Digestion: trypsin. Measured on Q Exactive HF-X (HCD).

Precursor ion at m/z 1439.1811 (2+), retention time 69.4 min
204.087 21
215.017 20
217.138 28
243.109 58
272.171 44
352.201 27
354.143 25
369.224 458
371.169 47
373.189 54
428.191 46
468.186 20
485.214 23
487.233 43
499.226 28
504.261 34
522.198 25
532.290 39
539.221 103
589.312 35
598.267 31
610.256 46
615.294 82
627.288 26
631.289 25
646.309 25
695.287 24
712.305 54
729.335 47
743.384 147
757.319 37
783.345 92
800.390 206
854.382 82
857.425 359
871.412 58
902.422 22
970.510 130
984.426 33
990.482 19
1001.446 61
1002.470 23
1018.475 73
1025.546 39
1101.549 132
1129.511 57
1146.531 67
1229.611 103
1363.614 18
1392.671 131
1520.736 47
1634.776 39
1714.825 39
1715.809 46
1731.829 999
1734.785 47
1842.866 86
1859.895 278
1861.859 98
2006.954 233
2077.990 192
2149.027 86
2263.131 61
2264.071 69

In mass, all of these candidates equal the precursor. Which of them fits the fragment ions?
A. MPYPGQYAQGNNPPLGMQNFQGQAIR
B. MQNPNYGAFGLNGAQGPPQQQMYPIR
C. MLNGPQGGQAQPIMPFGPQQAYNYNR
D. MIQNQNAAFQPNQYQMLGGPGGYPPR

Best fit: D
Ion types: b and y; matched: 0 for A, 0 for B, 4 for C and 23 for D.

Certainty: very strong
Fragment matches:
272.171 → y_2
369.224 → y_3
532.290 → y_4
589.312 → y_5
743.384 → y_7
857.425 → y_9
970.510 → y_10
1101.549 → y_11
1229.611 → y_12
1392.671 → y_13
1520.736 → y_14
1634.776 → y_15
1731.829 → y_16
1859.895 → y_17
2006.954 → y_18
2149.027 → y_20
373.189 → b_3
487.233 → b_4
615.294 → b_5
729.335 → b_6
871.412 → b_8
1018.475 → b_9
1146.531 → b_10
352.201 → y_3-NH3
1842.866 → y_17-NH3
598.267 → b_5-NH3
712.305 → b_6-NH3
783.345 → b_7-NH3
854.382 → b_8-NH3
1001.446 → b_9-NH3
1129.511 → b_10-NH3
217.138 → a_2
990.482 → a_9
243.109 → int(QN)
371.169 → int(QNQ)
428.191 → int(NQNA)
485.214 → int(QNQN)